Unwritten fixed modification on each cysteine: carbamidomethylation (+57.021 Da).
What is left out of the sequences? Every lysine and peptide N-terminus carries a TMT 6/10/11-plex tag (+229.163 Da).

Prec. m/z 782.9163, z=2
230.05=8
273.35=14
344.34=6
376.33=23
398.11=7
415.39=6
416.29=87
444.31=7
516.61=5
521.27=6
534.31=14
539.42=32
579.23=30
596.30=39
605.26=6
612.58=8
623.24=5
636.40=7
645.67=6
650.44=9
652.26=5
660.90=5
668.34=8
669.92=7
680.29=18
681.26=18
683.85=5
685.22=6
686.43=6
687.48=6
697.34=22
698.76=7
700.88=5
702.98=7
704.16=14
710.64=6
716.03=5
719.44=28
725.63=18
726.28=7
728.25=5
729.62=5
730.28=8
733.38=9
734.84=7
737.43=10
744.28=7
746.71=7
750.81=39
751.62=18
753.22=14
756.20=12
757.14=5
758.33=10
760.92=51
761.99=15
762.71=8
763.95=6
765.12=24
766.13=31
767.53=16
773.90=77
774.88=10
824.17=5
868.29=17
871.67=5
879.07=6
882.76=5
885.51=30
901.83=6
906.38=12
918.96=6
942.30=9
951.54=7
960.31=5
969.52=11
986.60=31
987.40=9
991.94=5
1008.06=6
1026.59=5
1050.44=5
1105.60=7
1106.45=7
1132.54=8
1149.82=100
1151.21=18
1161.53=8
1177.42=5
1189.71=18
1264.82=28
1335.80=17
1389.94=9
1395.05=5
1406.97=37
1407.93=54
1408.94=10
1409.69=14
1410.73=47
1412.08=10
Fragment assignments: 376.33 = y(1), 539.42 = y(2), 596.30 = y(3), 697.34 = y(4), 885.51 = y(6), 986.60 = y(7), 1149.82 = y(8), 1264.82 = y(9), 416.29 = b(2), 579.23 = b(3), 680.29 = b(4), 868.29 = b(6), 969.52 = b(7), 1026.59 = b(8), 1189.71 = b(9), 767.53 = y(5)-NH3, 1132.54 = y(8)-NH3, 951.54 = b(7)-H2O, 273.35 = a(1), 652.26 = a(4), 773.90 = precursor-H2O++, 987.40 = y(7) 13C
Top hit: ADYTTSTGYK
Probability correct: 99%
Theoretical neutral mass: 1563.8186 Da
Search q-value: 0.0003
From protein: Uncharacterized protein (PAPYR_6931, A0ABQ8UEA1)
Location: 247-256
Observed mass: 1563.818 Da
Residues the ladder does not order: T5-S6

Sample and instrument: The sample derives from Paratrimastix pyriformis. Conditions of this sample: material: cells; tmt channels: differential centrifugation subcellular fractions (LOPIT). The sample was digested using trypsin. Which instrument and fragmentation? Orbitrap Fusion and CID. Fragment masses are of low resolution, good to about 0.5 m/z.